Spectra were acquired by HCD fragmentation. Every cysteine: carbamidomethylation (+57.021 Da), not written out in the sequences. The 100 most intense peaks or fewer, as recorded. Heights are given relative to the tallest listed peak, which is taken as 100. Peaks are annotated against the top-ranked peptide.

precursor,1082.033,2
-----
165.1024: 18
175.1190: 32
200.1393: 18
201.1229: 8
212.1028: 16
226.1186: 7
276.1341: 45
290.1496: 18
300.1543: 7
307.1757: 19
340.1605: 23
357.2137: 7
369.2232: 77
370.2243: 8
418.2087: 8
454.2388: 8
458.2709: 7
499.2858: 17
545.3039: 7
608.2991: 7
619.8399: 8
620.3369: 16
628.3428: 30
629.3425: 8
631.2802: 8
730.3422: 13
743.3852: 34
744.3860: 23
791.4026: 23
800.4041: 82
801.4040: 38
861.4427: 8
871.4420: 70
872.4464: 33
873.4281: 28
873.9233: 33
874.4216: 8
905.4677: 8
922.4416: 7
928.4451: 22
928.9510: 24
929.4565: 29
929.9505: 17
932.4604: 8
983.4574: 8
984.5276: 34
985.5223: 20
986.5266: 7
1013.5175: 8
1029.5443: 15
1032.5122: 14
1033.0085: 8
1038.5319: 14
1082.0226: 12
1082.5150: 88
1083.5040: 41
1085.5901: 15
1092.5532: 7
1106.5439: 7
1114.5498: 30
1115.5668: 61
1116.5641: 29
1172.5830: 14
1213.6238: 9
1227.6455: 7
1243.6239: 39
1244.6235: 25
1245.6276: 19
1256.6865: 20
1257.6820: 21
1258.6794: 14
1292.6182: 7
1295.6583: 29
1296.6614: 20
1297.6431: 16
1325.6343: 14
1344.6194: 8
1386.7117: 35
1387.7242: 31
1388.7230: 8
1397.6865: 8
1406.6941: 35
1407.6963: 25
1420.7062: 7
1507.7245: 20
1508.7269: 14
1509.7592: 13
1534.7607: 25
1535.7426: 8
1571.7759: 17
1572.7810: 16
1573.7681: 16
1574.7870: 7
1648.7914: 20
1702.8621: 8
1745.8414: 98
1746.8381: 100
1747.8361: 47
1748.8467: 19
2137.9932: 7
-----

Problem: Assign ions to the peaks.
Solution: 175.12 is y1 +R; 369.22 is y3 +PP; 743.39 is y7; 800.40 is y8 +G; 871.44 is y9 +A; 984.53 is y10 +L; 1115.57 is y11 +M; 1243.62 is y12 +Q; 1406.69 is y13 +Y; 1534.76 is y14 +Q; 1648.79 is y15 +N; 1745.84 is y16 +P; 873.43 is y16 2+; 290.15 is b3 +AAF; 418.21 is b4 +Q; 1292.62 is b11; 1082.02 is p 2+; 212.10 is PN internal; 226.12 is QP internal; 276.13 is FQ internal; 340.16 is QPN internal; 631.28 is PNQYQ internal; 370.22 is y3 isotope; 744.39 is y7 isotope; 801.40 is y8 isotope; 872.45 is y9 isotope; 873.92 is y16 2+ isotope; 874.42 is y16 2+ 2nd isotope; 985.52 is y10 isotope; 986.53 is y10 2nd isotope; 1116.56 is y11 isotope; 1244.62 is y12 isotope; 1245.63 is y12 2nd isotope; 1407.70 is y13 isotope; 1746.84 is y16 isotope; 1747.84 is y16 2nd isotope; 1748.85 is y16 3rd isotope

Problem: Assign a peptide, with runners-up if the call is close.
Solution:
- AAFQPNQYQMLAGPGGYPPR | strong, 90%

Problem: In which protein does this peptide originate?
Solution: 5'-3' exoribonuclease 2 (XRN2, Q9H0D6), residues 902 to 921.

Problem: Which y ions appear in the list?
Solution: y1, y3, y7, y8, y9, y10, y11, y12, y13, y14, y15 and y16.